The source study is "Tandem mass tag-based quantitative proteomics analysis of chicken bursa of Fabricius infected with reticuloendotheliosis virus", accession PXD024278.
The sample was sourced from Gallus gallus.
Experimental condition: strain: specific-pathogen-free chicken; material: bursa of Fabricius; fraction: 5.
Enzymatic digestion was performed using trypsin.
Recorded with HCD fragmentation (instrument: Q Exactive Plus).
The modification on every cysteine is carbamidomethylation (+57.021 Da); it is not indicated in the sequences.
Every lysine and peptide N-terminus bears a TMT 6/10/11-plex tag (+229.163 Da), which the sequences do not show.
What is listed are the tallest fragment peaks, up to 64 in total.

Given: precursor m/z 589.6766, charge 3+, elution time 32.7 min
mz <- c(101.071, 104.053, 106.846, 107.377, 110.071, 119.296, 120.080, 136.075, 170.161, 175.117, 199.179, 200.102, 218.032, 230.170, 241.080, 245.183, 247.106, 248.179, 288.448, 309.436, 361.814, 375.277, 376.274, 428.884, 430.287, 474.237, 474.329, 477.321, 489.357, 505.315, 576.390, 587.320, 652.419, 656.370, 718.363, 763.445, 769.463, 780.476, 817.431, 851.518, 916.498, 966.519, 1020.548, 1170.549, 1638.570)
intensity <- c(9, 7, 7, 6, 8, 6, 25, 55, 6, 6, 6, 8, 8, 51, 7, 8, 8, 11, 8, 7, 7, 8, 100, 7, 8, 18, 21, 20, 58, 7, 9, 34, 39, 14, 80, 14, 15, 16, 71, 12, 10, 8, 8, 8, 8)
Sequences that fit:
1) EDLMVVAQYIK | 0.99
Calculated mass: 1766.0054 Da
Matched intensity: 69%
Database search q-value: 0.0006
Source protein: TNF alpha induced protein 2 (TNFAIP2, A0A8V0YSZ0)
Location: 259-269
Organism: Gallus gallus
Observed mass: 1766.008 Da
Peak identities: Q immonium = 101.071, M immonium = 104.053, Y immonium = 136.075, int. AQ = 200.102, tag ion = 230.170, y2^2 = 245.183, y1 = 376.274, b2 = 474.237, y2 = 489.357, b3 = 587.320, y3 = 652.419, b4 = 718.363, y4-NH3 = 763.445, y4 = 780.476, b5 = 817.431, y5 = 851.518, b6 = 916.498